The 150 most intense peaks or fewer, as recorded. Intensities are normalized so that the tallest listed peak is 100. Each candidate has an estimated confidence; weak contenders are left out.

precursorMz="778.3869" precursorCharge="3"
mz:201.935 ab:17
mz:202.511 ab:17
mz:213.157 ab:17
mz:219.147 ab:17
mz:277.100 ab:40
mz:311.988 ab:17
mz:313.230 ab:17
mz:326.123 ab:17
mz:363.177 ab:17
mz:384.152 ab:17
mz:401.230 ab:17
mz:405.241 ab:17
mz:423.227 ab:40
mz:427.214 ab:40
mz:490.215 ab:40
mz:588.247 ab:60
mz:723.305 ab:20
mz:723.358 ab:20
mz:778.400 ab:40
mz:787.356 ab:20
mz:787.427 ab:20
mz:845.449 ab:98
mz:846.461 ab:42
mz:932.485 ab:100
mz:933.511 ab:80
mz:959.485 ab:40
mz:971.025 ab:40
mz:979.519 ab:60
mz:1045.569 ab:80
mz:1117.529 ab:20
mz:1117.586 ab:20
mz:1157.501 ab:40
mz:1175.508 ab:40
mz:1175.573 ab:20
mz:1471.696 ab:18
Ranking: {"SKFSDHEESQILSPC(+57.02)ILGGTK": "about even"}
Neutral mass: 2332.139 Da
Identified fragments: 845.449 is y8, 423.227 is y8++, 932.485 is y9, 1045.569 is y10, 1175.508 is b10, 588.247 is b10++, 1157.501 is b10-H2O

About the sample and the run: The protein sample was treated with trypsin for digestion. The instrument was TripleTOF 6600+.